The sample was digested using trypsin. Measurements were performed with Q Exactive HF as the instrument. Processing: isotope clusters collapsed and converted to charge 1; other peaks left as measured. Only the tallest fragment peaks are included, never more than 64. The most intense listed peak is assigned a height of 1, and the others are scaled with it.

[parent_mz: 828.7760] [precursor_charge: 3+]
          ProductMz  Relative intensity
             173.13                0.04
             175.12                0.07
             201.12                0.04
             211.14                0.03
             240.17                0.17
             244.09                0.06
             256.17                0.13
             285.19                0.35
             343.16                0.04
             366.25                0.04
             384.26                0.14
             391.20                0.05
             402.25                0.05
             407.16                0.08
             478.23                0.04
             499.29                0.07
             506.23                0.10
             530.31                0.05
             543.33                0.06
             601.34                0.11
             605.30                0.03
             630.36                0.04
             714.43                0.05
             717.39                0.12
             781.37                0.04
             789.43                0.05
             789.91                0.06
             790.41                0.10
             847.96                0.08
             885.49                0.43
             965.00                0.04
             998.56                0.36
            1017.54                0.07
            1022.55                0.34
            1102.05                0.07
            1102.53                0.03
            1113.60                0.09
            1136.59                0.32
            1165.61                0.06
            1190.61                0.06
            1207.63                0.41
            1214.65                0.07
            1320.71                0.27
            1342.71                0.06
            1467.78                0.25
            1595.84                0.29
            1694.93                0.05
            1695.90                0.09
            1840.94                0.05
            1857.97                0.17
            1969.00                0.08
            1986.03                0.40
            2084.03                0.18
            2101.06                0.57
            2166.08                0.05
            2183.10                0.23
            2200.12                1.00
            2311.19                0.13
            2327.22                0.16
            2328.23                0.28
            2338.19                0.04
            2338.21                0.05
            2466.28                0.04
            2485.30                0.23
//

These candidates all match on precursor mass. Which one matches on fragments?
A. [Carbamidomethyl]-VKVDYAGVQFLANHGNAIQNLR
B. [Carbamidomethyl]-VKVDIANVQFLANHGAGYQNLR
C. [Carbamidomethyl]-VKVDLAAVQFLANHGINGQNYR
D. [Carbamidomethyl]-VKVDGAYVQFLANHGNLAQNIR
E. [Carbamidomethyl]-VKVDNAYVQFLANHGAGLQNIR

Choose D, [Carbamidomethyl]-VKVDGAYVQFLANHGNLAQNIR. Matched b and y ions stand at 22 for A, 10 for B, 8 for C, 25 for D and 10 for E.

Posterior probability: 90%
Ion assignments: y1 (175.12), y3 (402.25), y4 (530.31), y5 (601.34), y6 (714.43), y8 (885.49), y9 (1022.55), y10 (1136.59), y11 (1207.63), y12 (1320.71), y13 (1467.78), y14 (1595.84), y15 (1694.93), y15++ (847.96), y16 (1857.97), y17++ (965.00), y18 (1986.03), y19 (2101.06), y20 (2200.12), y21 (2328.23), b2 (285.19), b3 (384.26), b4 (499.29), b7 (790.41), b9 (1017.54), y11-NH3 (1190.61), y14-NH3++ (789.91), y16-NH3 (1840.94), y18-NH3 (1969.00), y19-NH3 (2084.03), y20-NH3 (2183.10), y21-NH3 (2311.19), b3-H2O (366.25), int(DGA) (244.09), int(YVQ) (391.20), int(DGAY) (407.16)